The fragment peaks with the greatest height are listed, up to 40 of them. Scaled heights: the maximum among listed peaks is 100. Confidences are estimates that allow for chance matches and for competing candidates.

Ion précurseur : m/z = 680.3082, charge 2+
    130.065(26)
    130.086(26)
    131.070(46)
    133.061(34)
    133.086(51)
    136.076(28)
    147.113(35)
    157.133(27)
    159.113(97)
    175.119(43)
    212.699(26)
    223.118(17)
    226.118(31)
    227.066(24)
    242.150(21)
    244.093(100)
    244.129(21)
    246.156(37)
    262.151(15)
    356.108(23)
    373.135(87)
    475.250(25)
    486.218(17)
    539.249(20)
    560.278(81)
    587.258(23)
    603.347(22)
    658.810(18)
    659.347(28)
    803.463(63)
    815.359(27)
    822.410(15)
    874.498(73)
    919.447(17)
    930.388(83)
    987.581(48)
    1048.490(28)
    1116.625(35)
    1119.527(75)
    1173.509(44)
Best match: SVDKDFESSSMK
Probability: 0.90
Modified residues: none
Elemental formula: C56H90N14O23S
Mass error: -0.4 ppm
Intensity explained: 23%
Bond coverage: 5 of 11
Fragment ions: [(159.11, "a2"), (930.39, "y8"), (1173.51, "y10"), (147.11, "y1"), (815.36, "y7"), (130.09, "y1-NH3"), (587.26, "y10^2"), (539.25, "y5")]
Further peaks fit a co-eluting peptide: DQELASLKEQAK, 2+, precursor 680.36. Ions: b2 244.09, b3 373.14, y4 475.25, b4 486.22, y5 603.35, y7 803.46, y8 874.50, y9 987.58, y10 1116.63

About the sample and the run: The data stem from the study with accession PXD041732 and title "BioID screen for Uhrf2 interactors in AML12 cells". The sample derives from Mus musculus. Recorded for this sample: strain: AML12; material: hepatocyte cell line cells; genotype: doxycycline-inducible Uhrf2-BioID; treatment: doxycycline + MG-132; dose: doxycycline 10 ug/ml, MG-132 5 uM; medium: DMEM, 10% FBS, 1% penicillin/streptomycin, 50 uM biotin; extract: streptavidin pull-down of biotinylated proteins. Protein cleavage by trypsin. The peptides were measured on Q Exactive HF.